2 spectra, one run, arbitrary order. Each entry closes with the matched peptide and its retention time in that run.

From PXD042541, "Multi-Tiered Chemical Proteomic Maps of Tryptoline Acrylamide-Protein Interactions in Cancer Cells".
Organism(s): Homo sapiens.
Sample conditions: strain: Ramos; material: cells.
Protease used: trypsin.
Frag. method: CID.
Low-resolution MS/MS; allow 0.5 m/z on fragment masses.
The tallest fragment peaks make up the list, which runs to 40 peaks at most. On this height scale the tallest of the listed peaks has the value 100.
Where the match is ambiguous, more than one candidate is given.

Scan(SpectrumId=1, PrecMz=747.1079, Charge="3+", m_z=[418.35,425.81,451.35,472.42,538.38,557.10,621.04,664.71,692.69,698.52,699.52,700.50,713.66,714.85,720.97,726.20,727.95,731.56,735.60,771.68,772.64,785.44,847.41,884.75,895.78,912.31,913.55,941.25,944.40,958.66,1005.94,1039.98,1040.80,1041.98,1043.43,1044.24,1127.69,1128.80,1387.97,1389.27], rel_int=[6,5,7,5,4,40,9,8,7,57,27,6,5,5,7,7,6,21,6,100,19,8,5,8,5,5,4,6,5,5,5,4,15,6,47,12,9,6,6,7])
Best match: (+304.21)-IK(+304.21)FDQSVDPEIIAR
Estimated confidence: firm
Ions assigned: b1 418.35; b2²⁺ 425.81; y4 472.42; b4²⁺ 557.10; b5²⁺ 621.04; b6²⁺ 664.71; y6 698.52; y6 isotope 699.52; b8²⁺ 771.68; b10²⁺ 884.75; b11²⁺ 941.25; y10 1127.69; y10 isotope 1128.80
RT (min): 85.9

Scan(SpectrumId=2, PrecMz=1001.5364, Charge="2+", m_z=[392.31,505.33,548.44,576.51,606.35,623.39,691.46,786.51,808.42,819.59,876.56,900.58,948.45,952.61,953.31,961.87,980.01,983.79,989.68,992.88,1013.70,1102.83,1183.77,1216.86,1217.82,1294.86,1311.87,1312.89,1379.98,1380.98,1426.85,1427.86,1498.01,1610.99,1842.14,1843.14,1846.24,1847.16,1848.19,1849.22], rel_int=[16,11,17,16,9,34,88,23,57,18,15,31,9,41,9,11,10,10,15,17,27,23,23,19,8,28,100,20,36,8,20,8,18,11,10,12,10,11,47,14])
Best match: (+304.21)-SLADQGIINYPYSTR
Estimated confidence: firm
Ions assigned: b1 392.31; b2 505.33; a3 548.44; b3 576.51; y5-NH3 606.35; y5 623.39; b4 691.46; y6 786.51; b5 819.59; b6 876.56; y7 900.58; b7 989.68; precursor-H2O²⁺ 992.88; y8 1013.70; b8 1102.83; y10 1183.77; b9 1216.86; b9 isotope 1217.82; y11-NH3 1294.86; y11 1311.87; y11 isotope 1312.89; b10 1379.98; b10 isotope 1380.98; y12 1426.85; y12 isotope 1427.86; y13 1498.01; y14 1610.99
RT (min): 77.1